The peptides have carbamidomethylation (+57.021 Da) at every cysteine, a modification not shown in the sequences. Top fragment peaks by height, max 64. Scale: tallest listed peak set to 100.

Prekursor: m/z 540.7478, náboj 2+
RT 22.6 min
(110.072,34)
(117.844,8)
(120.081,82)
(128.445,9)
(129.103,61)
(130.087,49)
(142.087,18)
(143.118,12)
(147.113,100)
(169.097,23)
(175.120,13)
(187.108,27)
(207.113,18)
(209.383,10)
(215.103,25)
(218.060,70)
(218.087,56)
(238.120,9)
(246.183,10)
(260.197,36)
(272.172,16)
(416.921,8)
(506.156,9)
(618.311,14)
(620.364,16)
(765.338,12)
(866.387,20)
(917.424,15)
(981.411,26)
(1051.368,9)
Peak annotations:
- y(1) +K, 147.113
- y(2) +I, 260.197
- y(5) +DQD, 618.311
- y(6) +M(+15.99), 765.338
- y(7) +T, 866.387
- y(8) +D, 981.411
- b(2) +VD, 215.103
- y(1)-18, 129.103
- y(1)-17, 130.087
- y(8)-64, 917.424
- a(2), 187.108
- int. M(+15.99)DQD, 506.156
Best candidate: VDTM(+15.99)DQDIK
Reliability: 99%
Mods: oxidation on M4
Chemical formula: C43H73N11O19S
Calculated mass: 1079.4805 Da
Precursor mass error: +0.5 ppm
Matched intensity: 48%
Bond coverage: 6 of 8
Protein match: Keratin, type II cytoskeletal 71 (Krt71, Q9R0H5)
Precursor neutral mass: 1079.481 Da
Order taken from the database: D5-D7

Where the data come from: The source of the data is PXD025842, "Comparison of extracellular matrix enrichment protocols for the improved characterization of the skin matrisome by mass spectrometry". The material is from Mus musculus. Recorded for this sample: material: back skin; extract: enzymatic decellularization (phospholipase A2). The proteins underwent trypsin digestion. Instrument for these spectra: Q Exactive HF.